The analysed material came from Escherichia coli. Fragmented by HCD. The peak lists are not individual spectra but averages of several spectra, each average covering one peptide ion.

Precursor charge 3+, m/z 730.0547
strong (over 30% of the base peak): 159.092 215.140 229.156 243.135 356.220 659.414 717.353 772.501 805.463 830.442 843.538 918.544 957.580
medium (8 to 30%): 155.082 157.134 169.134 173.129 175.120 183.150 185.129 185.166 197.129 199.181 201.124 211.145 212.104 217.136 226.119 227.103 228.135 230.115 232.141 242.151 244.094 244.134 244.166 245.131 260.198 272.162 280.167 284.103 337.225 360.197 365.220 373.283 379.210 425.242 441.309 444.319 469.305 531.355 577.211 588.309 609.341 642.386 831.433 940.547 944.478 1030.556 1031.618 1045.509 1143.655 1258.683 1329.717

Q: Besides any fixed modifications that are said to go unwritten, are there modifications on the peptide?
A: No modifications to list.

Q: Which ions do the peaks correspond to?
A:
260.198 → y_2 +LK
373.283 → y_3 +L
444.319 → y_4 +A
531.355 → y_5 +S
659.414 → y_6 +Q
772.501 → y_7 +L
843.538 → y_8 +A
957.580 → y_9 +N
1143.655 → y_10 +W
1258.683 → y_11 +D
1329.717 → y_12 +A
243.135 → b_2 +IE
356.220 → b_3 +L
469.305 → b_4 +I
1045.509 → b_10
642.386 → y_6-NH3
940.547 → y_9-NH3
215.140 → a_2
441.309 → a_4
157.134 → internal AL-CO
173.129 → internal IS-CO
185.129 → internal AL
201.124 → internal IS
242.151 → internal LQ
272.162 → internal SAL
159.092 → immonium W
244.134 → b_2 iso1

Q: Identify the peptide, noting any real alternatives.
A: {"IELISSSEADWNALQSALLK": 0.99}